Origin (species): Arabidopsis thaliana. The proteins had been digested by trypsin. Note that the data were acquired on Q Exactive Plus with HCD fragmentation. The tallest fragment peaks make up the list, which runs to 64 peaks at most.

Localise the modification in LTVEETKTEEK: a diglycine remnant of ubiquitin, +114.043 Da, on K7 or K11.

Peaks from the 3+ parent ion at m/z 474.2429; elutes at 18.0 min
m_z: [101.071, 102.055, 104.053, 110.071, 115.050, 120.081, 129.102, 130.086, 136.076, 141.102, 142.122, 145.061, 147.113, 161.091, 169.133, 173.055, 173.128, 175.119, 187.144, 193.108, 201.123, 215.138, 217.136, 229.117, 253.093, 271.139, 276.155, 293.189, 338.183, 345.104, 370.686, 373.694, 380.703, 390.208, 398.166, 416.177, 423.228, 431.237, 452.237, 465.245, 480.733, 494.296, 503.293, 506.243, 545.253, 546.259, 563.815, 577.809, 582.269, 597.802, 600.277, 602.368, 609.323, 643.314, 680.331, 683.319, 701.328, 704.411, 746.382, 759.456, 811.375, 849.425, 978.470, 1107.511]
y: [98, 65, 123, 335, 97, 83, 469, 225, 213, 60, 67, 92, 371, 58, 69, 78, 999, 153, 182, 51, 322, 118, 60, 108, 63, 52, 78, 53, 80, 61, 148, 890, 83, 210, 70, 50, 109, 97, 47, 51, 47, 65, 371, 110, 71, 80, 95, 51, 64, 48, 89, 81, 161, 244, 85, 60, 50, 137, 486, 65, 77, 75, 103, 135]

y1+ at 147.113, y2+ at 276.155 and y4+ at 506.243 can be explained by K7 but not by K11. The site is K7, that is, LTVEETK(gg)TEEK.

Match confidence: firm
Ions assigned: 102.055 = imm E, 129.102 = y1-H2O+, 130.086 = y1-NH3+, 147.113 = y1+, 187.144 = a2+, 215.138 = b2+, 276.155 = y2+, 480.733 = y7-H2O++, 506.243 = y4+, 545.253 = y8-H2O++, 849.425 = y6+, 978.470 = y7+, 1107.511 = y8+
Further peaks fit a co-eluting peptide: TVHDFTVK, 2+, precursor 473.75. Ions: 201.123 = b2+, 338.183 = b3+, 494.296 = y4+, 600.277 = b5+, 609.323 = y5+, 701.328 = b6+, 746.382 = y6+